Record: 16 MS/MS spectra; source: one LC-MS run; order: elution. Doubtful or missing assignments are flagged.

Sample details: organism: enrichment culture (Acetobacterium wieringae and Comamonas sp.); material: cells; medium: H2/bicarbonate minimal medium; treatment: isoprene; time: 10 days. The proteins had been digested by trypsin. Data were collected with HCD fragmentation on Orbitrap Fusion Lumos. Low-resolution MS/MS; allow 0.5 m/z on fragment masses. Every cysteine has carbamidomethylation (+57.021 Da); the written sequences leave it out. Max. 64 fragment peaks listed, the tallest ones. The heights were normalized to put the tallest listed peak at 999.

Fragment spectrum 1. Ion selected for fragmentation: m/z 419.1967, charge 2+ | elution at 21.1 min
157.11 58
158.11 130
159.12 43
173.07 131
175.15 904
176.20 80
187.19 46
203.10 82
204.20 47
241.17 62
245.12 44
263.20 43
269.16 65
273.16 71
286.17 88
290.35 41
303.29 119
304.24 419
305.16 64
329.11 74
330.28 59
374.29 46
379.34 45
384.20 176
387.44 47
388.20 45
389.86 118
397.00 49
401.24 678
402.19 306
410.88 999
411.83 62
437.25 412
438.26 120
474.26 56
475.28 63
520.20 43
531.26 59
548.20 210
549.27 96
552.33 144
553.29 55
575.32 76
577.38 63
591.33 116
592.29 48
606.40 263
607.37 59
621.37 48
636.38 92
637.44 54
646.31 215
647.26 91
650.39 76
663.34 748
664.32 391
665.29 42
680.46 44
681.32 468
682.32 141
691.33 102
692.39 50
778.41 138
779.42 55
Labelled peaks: 157.11 y1-H2O | 158.11 y1-NH3 | 159.12 b2 | 175.15 y1 | 245.12 a3 | 384.20 b5-NH3 | 401.24 b5 | 437.25 y3 | 438.26 y3 13C | 531.26 b6-NH3 | 548.20 b6 | 549.27 b6 13C | 646.31 b7-NH3 | 647.26 b7-NH3 13C | 663.34 b7 | 664.32 b7 13C
Candidate peptides:
  TGNGAFDR (confidence 60%)

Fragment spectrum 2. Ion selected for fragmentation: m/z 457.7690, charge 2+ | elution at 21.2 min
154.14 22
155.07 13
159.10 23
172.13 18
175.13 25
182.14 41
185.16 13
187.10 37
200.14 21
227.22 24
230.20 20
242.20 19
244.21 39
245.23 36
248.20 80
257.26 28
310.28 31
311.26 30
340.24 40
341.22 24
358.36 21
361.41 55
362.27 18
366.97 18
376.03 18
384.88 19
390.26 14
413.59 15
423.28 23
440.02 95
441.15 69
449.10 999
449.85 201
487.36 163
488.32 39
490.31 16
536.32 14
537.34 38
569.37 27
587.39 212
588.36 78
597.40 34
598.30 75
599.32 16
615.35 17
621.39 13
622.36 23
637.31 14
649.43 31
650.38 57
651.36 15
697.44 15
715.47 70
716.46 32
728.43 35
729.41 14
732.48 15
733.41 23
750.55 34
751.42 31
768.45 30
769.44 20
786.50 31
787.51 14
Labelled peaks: 182.14 b2-H2O | 200.14 b2 | 248.20 y2 | 310.28 b3-H2O | 361.41 y3 | 362.27 y3 13C | 449.10 precursor-H2O²⁺ | 537.34 b5-NH3 | 569.37 y5-H2O | 587.39 y5 | 588.36 y5 13C | 649.43 b6-H2O | 650.38 b6-NH3 | 651.36 b6-NH3 13C | 715.47 y6 | 716.46 y6 13C | 786.50 y7 | 787.51 y7 13C
Candidate peptides:
  QAKPELTK (confidence 98%)
Precursor mass error: +0.2 ppm

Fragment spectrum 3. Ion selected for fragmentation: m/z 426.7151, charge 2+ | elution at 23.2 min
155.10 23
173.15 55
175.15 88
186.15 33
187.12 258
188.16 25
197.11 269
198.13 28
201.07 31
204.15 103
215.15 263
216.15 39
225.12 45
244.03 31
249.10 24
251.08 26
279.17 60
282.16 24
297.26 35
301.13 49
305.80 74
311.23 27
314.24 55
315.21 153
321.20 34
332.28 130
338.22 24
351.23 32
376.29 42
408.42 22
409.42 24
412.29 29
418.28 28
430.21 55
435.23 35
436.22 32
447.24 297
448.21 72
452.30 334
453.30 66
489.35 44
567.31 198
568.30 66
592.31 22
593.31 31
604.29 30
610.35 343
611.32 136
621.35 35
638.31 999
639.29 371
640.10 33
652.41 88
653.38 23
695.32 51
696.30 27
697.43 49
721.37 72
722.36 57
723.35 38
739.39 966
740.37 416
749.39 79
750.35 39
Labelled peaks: 175.15 y1 | 187.12 a2 | 197.11 b2-H2O | 215.15 b2 | 321.20 y2-NH3 | 338.22 y2 | 435.23 y3-NH3 | 452.30 y3 | 453.30 y3 13C | 567.31 y4 | 568.30 y4 13C | 621.35 y5-NH3 | 638.31 y5 | 639.29 y5 13C | 721.37 y6-H2O | 739.39 y6 | 740.37 y6 13C
Candidate peptides:
  ITADNYR (confidence 98%)
Precursor mass error: +2.2 ppm

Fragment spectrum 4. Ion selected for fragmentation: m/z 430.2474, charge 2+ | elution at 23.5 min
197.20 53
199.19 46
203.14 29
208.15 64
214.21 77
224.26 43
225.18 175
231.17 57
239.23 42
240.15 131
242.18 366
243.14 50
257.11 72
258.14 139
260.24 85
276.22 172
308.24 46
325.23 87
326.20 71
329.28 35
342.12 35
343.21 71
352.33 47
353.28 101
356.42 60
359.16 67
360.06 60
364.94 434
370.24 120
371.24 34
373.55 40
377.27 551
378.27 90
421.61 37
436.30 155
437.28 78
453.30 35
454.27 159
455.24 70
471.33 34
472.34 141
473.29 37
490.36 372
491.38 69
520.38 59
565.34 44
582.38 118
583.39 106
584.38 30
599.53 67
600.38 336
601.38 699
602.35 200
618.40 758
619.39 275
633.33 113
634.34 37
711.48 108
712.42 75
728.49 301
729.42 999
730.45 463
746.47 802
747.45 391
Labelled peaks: 214.21 a2 | 224.26 b2-H2O | 225.18 b2-NH3 | 242.18 b2 | 258.14 y2-H2O | 276.22 y2 | 352.33 b3-H2O | 353.28 b3-NH3 | 370.24 b3 | 371.24 b3 13C | 377.27 y3 | 378.27 y3 13C | 472.34 y4-H2O | 490.36 y4 | 491.38 y4 13C | 618.40 y5 | 619.39 y5 13C | 746.47 y6 | 747.45 y6 13C
Candidate peptides:
  IQQLTEK (confidence 85%)
Precursor mass error: -1.0 ppm

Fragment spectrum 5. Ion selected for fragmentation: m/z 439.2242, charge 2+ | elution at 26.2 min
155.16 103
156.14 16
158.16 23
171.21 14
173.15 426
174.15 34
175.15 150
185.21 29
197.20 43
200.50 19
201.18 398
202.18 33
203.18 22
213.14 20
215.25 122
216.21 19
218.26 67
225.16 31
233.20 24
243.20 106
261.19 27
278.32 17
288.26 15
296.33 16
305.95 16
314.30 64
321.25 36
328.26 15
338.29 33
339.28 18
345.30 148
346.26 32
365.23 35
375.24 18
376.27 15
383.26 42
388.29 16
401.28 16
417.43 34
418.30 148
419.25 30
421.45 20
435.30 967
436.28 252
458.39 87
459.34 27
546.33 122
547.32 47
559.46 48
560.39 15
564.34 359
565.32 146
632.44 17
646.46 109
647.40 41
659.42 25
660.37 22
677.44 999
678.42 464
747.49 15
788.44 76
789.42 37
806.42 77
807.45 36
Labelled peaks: 158.16 y1-NH3 | 173.15 a2 | 175.15 y1 | 201.18 b2 | 314.30 b3 | 321.25 y2-NH3 | 338.29 y2 | 418.30 y3-NH3 | 419.25 y3-NH3 13C | 435.30 y3 | 436.28 y3 13C | 546.33 y4-H2O | 564.34 y4 | 565.32 y4 13C | 659.42 y5-H2O | 677.44 y5 | 678.42 y5 13C | 788.44 y6-H2O | 806.42 y6 | 807.45 y6 13C
Candidate peptides:
  AELEPYR (confidence 95%)
Precursor mass error: -0.3 ppm

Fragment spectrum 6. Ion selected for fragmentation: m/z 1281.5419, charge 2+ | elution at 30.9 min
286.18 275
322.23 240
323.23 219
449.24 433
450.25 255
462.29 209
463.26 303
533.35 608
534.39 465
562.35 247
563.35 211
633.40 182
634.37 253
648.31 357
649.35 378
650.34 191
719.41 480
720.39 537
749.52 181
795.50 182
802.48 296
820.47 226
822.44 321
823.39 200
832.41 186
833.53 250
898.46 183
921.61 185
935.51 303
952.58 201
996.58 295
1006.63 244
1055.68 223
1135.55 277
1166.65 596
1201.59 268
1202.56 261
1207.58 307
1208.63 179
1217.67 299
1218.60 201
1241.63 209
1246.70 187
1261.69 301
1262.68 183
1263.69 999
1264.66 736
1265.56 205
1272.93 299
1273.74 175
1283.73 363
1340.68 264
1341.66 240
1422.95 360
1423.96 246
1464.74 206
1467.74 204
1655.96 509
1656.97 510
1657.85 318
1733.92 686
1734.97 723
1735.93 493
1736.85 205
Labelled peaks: none
Candidate peptides: unidentified

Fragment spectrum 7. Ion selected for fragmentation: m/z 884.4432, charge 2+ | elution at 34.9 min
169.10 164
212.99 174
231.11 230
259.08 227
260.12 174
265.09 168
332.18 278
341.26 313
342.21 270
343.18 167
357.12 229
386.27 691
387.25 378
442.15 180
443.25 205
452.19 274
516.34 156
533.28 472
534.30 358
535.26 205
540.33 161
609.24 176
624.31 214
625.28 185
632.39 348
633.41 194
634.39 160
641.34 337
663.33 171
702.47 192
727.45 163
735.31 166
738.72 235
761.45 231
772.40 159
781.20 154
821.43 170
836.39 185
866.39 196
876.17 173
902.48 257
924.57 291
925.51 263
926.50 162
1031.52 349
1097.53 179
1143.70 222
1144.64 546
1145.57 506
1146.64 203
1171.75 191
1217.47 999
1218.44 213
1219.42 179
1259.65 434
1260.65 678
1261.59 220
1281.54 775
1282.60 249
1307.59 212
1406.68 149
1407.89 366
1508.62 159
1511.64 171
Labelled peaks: 265.09 a2 | 443.25 b4-H2O | 516.34 y10²⁺ | 624.31 b5 | 702.47 y7 | 738.72 y14²⁺ | 866.39 b7 | 902.48 y9 | 1031.52 y10 | 1144.64 y11 | 1307.59 y12 | 1508.62 b14
Candidate peptides:
  EYPAYLEAEGGNTILK (confidence 80%)

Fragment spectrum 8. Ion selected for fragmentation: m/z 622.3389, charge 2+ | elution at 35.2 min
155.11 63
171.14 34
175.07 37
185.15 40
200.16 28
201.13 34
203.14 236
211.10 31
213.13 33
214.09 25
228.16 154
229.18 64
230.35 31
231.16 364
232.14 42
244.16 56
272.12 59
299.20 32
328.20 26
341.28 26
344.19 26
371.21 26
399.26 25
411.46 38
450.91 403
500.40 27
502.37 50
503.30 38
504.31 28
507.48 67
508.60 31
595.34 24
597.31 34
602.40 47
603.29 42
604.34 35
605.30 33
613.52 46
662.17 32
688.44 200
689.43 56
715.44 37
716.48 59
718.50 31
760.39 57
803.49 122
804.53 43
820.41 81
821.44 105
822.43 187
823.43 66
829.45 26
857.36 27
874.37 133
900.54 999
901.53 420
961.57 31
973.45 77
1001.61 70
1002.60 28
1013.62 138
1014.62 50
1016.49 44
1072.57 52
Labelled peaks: 175.07 y1 | 203.14 a2 | 213.13 b2-H2O | 231.16 b2 | 344.19 b3 | 450.91 y8²⁺ | 502.37 y4 | 595.34 b6-H2O | 688.44 y6 | 689.43 y6 13C | 803.49 y7 | 804.53 y7 13C | 900.54 y8 | 901.53 y8 13C | 1013.62 y9 | 1014.62 y9 13C
Candidate peptides:
  VMIPDGETILR (confidence 95%)
Precursor mass error: -0.8 ppm

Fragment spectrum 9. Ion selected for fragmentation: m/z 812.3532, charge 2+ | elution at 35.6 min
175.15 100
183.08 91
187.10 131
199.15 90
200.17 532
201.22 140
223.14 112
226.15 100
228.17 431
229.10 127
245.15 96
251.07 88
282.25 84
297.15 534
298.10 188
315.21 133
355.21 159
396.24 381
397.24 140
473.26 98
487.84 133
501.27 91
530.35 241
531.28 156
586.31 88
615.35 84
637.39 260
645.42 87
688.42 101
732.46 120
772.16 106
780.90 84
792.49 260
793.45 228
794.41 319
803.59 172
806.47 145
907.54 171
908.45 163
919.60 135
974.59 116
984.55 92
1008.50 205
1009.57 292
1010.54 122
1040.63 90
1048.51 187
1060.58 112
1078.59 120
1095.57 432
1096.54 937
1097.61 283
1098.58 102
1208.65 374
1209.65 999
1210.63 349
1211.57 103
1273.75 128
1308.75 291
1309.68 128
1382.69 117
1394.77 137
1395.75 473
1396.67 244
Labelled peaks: none
Candidate peptides: no peptide assigned

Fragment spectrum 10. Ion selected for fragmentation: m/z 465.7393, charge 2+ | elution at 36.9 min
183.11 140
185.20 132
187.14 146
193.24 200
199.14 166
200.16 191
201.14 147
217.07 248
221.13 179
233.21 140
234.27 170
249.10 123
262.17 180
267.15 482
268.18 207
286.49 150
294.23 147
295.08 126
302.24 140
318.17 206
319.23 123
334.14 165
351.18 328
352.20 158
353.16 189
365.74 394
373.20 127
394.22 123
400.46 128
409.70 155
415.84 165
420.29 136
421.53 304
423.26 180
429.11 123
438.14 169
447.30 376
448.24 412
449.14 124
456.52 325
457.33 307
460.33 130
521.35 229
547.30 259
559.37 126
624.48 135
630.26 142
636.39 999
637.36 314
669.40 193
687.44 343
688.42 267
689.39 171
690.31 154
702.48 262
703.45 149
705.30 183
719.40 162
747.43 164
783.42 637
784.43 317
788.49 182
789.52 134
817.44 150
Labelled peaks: 267.15 a2 | 294.23 y2 | 351.18 y3 | 456.52 precursor-H2O²⁺ | 521.35 y5 | 636.39 y6 | 783.42 y7
Candidate peptides:
  FFDGLGFK (confidence 85%)
Precursor mass error: -0.7 ppm

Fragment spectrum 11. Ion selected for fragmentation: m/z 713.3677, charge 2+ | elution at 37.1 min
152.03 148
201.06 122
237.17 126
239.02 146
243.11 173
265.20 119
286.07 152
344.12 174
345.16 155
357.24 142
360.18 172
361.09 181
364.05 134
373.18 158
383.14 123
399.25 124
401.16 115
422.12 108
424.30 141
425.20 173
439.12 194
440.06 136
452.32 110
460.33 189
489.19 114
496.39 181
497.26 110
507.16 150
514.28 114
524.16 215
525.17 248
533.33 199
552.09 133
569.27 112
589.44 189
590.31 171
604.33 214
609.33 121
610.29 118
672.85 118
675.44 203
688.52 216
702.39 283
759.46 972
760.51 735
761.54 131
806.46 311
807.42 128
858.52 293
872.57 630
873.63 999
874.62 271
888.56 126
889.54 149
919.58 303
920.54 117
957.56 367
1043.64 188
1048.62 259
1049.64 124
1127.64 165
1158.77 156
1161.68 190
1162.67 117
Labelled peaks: 237.17 a2 | 265.20 b2 | 360.18 b3-H2O | 460.33 y9²⁺ | 507.16 b4 | 533.33 y5 | 604.33 y6 | 675.44 y7 | 806.46 y8 | 807.42 y8 13C | 919.58 y9 | 920.54 y9 13C | 1048.62 y10 | 1049.64 y10 13C | 1161.68 y11 | 1162.67 y11 13C
Candidate peptides:
  YTIELMAAGLSEK (confidence 95%)
Precursor mass error: -0.9 ppm

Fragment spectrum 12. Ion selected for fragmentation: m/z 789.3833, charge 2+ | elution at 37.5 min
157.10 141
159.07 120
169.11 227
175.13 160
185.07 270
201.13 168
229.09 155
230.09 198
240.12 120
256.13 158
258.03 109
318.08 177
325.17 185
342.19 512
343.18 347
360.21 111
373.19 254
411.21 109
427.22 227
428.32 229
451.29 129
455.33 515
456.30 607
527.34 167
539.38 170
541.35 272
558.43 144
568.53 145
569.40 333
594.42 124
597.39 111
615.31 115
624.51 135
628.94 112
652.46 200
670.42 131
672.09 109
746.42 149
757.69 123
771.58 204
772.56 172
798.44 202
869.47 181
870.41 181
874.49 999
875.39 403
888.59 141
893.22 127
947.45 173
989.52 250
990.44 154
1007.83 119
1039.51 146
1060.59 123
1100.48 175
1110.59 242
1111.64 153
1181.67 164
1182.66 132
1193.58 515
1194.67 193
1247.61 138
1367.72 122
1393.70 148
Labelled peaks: 157.10 a2 or y1-H2O | 175.13 y1 | 185.07 b2 | 256.13 b3 | 451.29 y3 | 597.39 y9²⁺ or y4-NH3 | 874.49 y6 | 875.39 y6 13C | 989.52 y7 | 990.44 y7 13C | 1193.58 y9 | 1194.67 y9 13C | 1393.70 y11
Candidate peptides:
  LAAEGFDPYYLYR (confidence 90%)
Precursor mass error: -2.6 ppm

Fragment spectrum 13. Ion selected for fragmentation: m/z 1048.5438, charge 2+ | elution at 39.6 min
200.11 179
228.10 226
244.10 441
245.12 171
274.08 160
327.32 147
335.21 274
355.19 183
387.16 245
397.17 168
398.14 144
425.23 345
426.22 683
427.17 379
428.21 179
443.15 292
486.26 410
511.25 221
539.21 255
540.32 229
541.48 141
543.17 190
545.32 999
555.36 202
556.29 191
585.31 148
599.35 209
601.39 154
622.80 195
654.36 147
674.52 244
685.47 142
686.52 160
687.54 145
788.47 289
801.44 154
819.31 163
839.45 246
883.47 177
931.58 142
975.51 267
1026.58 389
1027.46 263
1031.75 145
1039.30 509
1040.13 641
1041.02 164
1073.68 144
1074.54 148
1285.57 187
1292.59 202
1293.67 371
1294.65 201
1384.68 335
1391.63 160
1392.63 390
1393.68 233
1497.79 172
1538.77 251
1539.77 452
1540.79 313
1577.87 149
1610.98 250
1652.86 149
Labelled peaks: 274.08 b3 | 387.16 b4 | 486.26 b5 | 555.36 y5 | 599.35 b6 | 654.36 y6 | 839.45 y8 | 1039.30 precursor-H2O²⁺ | 1285.57 y12 | 1384.68 y13 | 1497.79 y14 | 1610.98 y15 or b16-H2O
Candidate peptides:
  SDALVIIVSEETGQVSYASK (confidence 90%)
Precursor mass error: +2.2 ppm

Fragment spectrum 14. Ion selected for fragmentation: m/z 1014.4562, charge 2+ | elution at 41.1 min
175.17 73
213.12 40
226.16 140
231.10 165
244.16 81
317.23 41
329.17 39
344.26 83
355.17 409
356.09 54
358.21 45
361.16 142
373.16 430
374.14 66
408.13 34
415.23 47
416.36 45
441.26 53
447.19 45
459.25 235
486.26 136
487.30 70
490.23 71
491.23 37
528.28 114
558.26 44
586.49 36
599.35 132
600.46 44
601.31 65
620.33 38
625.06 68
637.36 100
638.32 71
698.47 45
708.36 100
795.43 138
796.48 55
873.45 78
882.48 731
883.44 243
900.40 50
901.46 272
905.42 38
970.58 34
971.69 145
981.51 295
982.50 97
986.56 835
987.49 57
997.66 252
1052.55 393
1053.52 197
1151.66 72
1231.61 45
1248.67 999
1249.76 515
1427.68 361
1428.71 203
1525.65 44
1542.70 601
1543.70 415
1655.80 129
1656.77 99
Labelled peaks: none
Candidate peptides: unassigned

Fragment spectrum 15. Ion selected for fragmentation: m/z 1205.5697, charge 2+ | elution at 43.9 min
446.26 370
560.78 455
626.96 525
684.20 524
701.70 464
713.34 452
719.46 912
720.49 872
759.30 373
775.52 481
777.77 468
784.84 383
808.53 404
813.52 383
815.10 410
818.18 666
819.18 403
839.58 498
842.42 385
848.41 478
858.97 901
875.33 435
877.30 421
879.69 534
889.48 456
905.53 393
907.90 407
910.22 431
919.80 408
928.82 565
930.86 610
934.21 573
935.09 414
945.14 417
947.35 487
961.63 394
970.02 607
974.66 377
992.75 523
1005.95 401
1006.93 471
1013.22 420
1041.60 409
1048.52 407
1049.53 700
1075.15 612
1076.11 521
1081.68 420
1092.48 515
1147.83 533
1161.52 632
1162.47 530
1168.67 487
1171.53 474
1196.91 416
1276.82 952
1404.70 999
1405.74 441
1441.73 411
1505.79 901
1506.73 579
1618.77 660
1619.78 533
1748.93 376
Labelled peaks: 719.46 y6 | 905.53 b8 | 910.22 y16²⁺ | 974.66 y17²⁺ | 1048.52 y9 | 1161.52 y10 | 1162.47 y10 13C | 1196.91 precursor-H2O²⁺ | 1276.82 y11 | 1404.70 y12 | 1405.74 y12 13C | 1505.79 y13 | 1506.73 y13 13C | 1618.77 y14 | 1619.78 y14 13C
Candidate peptides:
  AFEDEAELTQDIETVTDNLTR (confidence 95%)
Precursor mass error: +2.7 ppm

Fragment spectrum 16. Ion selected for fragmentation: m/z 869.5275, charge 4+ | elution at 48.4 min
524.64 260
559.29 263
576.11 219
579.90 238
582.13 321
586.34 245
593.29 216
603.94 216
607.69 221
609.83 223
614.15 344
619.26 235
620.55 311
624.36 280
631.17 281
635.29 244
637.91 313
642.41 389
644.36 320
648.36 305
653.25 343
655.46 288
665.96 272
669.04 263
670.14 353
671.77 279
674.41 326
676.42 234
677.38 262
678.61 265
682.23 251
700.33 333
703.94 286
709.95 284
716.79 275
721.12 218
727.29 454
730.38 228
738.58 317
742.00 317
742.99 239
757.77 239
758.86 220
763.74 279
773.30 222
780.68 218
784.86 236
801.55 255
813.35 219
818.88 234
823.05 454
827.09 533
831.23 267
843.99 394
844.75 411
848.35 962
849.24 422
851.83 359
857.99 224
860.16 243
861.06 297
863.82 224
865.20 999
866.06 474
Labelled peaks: none
Candidate peptides: unassigned